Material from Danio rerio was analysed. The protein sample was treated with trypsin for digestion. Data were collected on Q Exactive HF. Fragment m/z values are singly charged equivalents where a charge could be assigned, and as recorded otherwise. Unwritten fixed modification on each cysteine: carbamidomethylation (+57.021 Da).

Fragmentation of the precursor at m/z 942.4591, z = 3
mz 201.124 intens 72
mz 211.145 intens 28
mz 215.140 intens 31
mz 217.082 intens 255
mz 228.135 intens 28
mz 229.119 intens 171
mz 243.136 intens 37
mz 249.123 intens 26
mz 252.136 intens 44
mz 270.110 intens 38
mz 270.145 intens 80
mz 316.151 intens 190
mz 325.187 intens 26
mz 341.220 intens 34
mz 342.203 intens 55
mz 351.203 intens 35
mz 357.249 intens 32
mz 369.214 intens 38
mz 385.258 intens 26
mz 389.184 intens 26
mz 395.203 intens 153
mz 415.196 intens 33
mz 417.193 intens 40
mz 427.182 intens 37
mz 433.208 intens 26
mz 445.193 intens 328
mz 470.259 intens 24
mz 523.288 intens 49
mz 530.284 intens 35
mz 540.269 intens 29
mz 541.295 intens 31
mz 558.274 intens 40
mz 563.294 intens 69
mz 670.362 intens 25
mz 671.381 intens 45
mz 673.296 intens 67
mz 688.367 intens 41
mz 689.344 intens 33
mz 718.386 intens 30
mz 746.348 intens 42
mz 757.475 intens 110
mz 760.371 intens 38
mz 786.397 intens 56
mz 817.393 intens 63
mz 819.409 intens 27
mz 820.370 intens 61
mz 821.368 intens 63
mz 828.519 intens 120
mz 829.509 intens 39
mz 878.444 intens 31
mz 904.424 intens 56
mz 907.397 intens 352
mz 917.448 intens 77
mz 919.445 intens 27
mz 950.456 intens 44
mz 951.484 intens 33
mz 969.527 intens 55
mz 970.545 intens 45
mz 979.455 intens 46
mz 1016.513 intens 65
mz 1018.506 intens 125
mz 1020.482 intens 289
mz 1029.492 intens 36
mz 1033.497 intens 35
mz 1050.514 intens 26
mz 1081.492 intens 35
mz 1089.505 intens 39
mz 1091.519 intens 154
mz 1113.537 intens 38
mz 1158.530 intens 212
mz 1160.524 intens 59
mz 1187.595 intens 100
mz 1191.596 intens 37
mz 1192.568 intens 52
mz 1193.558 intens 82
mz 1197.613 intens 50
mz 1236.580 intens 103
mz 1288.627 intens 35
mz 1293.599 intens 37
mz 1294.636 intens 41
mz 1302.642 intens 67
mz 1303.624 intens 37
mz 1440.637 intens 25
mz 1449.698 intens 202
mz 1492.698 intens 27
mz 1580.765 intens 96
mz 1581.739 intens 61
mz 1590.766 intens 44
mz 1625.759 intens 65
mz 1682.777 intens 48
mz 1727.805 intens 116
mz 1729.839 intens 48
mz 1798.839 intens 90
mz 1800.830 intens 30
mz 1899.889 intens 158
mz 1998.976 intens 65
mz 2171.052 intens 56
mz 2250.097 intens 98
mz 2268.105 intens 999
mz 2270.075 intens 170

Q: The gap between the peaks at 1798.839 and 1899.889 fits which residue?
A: With a residue mass of 101.048, threonine (T) matches the gap of 101.050.

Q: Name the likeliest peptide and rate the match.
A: SEVEIPATVTAFMFDEDDAPRFPLK
Probability: 0.99

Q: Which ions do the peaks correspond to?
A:
201.124: internal TV
211.145: internal IP
215.140: internal EI-CO
217.082: b2+
229.119: internal EV
243.136: internal EI
252.136: internal PAT-H2O
270.145: internal PAT
316.151: b3+
342.203: internal VEI
357.249: y3+
369.214: internal PATV
427.182: b4-H2O+
445.193: b4+
470.259: internal PATVT
530.284: a5+
540.269: b5-H2O+
541.295: internal PATVTA
558.274: b5+
757.475: y6+
828.519: y7+
950.456: y16++
1050.514: y18++
1187.595: y10+
1302.642: y11+
1449.698: y12+
1580.765: y13+
1727.805: y14+
1798.839: y15+
1899.889: y16+
1998.976: y17+
2171.052: y19+
2250.097: y20-H2O+
2268.105: y20+

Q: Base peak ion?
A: The ion at m/z 2268.105 is y20+, corresponding to the last 20 residues (PATVTAFMFDEDDAPRFPLK), charge 1+.